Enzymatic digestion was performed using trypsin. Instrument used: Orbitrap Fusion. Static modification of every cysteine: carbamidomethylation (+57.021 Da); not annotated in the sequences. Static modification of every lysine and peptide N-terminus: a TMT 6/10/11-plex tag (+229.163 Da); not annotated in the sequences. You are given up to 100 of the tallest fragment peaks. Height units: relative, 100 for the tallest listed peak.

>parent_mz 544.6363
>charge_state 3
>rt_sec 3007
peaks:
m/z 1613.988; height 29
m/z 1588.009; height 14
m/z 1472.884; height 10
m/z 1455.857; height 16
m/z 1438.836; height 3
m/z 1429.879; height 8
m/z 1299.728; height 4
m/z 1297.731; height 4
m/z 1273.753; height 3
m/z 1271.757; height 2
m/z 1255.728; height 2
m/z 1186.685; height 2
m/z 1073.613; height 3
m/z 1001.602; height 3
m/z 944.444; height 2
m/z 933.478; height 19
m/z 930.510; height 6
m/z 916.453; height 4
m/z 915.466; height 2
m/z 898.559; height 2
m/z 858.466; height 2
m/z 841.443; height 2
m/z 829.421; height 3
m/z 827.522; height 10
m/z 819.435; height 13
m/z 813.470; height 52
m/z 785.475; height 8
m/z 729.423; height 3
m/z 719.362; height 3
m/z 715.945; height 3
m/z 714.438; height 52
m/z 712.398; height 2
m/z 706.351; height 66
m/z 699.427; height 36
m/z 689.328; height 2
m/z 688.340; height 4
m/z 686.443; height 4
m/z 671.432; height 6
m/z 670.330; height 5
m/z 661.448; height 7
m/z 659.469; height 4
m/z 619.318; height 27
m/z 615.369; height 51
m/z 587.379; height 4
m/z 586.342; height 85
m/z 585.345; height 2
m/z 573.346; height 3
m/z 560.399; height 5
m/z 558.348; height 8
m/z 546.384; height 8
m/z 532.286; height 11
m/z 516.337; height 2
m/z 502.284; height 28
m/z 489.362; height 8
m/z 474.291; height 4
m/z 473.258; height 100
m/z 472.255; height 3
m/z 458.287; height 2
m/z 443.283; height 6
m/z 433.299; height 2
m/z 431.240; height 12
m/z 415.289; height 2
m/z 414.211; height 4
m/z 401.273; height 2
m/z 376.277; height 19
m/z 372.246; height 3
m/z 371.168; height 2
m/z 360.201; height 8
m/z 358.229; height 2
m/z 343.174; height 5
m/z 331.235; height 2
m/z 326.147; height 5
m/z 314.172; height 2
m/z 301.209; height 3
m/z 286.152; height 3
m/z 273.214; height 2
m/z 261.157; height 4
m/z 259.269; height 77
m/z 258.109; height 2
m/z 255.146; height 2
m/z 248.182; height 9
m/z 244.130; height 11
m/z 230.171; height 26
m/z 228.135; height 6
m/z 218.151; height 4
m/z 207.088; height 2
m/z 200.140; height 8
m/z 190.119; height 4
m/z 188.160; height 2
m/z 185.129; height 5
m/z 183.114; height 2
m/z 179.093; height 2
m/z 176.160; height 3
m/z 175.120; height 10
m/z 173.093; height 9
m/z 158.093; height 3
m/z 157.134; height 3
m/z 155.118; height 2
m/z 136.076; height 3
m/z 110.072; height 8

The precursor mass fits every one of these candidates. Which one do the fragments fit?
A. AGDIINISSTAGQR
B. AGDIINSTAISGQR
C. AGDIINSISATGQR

AGDIINISSTAGQR, option A.

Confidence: 0.99
Fragment annotation: y1-NH3 at 158.093, int(TA) at 173.093, y1 at 175.120, int(IN-CO) at 200.140, int(IN) at 228.135, cleaved tag at 230.171, a1 at 273.214, y2-NH3 at 286.152, b1 at 301.209, y3-NH3 at 343.174, b2 at 358.229, y3 at 360.201, y4-NH3 at 414.211, y4 at 431.240, b3 at 473.258, y5 at 532.286, a4 at 558.348, b4 at 586.342, y6 at 619.318, a5 at 671.432, y7-H2O at 688.340, y7-NH3 at 689.328, b5 at 699.427, y7 at 706.351, a6 at 785.475, b6 at 813.470, y8 at 819.435, y9-H2O at 915.466, y9-NH3 at 916.453, y9 at 933.478